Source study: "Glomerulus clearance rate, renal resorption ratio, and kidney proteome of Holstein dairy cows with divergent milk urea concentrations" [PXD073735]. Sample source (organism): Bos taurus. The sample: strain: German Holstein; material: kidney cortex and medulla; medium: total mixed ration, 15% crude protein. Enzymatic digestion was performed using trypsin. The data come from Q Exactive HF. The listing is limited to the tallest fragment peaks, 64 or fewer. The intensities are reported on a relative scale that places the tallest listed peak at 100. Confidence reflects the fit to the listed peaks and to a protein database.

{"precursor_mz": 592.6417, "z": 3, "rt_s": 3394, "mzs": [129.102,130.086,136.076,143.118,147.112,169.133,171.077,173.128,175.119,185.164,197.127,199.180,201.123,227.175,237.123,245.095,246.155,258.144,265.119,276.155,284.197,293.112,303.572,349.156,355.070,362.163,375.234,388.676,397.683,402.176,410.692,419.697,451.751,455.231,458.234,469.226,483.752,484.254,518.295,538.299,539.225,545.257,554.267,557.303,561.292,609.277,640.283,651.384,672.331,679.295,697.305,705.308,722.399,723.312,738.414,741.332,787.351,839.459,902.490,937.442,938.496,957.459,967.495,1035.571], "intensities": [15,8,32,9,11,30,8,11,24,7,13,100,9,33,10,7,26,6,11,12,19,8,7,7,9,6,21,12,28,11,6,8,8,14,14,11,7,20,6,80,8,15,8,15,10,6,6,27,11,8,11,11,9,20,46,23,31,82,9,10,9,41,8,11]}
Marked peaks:
y1	175.119
y3	375.234
y4	538.299
y5	651.384
y6	738.414
y7	839.459
y9	1035.571
y9(2+)	518.295
b2	265.119
b3	402.176
b5	640.283
b6	741.332
b7(2+)	419.697
b8	937.442
b8(2+)	469.226
b6-18	723.312
b6-18(2+)	362.163
b7-18(2+)	410.692
b10-18(2+)	554.267
a2	237.123
internal PV-28	169.133
internal VT-28	173.128
internal PV	197.127
internal VT	201.123
imm Y	136.076
Top hit: TYHHTTPVTSLYSLR 99%
Chemical formula: C80H122N22O24
Matched intensity: 47%
Backbone bonds with an ion: 11 of 14
Source protein: Alanine--glyoxylate aminotransferase (AGXT, A7MBF1)
Location: 281-295
Taxon: Bos taurus
Measured neutral mass: 1774.903 Da
Order taken from the database: T1-Y2, H4-T5, S13-L14
Probable co-eluting peptide: LIGIDDVPDAR, 2+, precursor 592.32. Ions: b2 227.175, y2 246.155, b3 284.197, y4 458.234, y5 557.303, y6 672.331, y9 957.459